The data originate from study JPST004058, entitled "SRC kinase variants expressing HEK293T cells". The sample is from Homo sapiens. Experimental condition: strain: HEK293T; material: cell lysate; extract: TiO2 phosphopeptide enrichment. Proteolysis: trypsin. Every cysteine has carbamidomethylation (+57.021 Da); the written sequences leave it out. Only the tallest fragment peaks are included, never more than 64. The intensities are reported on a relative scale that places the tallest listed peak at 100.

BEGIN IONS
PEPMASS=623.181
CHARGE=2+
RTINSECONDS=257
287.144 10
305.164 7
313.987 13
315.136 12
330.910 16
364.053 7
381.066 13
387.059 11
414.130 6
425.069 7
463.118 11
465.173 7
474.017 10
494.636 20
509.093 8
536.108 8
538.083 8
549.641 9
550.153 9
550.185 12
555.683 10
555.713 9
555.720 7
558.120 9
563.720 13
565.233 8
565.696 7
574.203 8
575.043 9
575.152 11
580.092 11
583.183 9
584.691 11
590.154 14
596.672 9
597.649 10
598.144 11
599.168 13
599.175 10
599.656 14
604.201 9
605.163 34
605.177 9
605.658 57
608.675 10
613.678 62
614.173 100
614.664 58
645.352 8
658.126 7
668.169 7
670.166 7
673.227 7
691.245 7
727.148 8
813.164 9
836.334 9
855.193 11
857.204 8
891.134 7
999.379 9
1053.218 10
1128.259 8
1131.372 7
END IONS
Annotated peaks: [(494.636, "y6++"), (857.204, "y5-NH3+"), (550.153, "y7-NH3++"), (598.144, "b4-NH3+"), (574.203, "p-H3PO4++"), (614.173, "p-H2O++"), (614.664, "p-NH3++")]
Likeliest peptide: EQNY(ph)CES(ph)R
Posterior probability: 0.60
Other candidates: another sequence or form (0.40)
Measured neutral mass: 1244.347 Da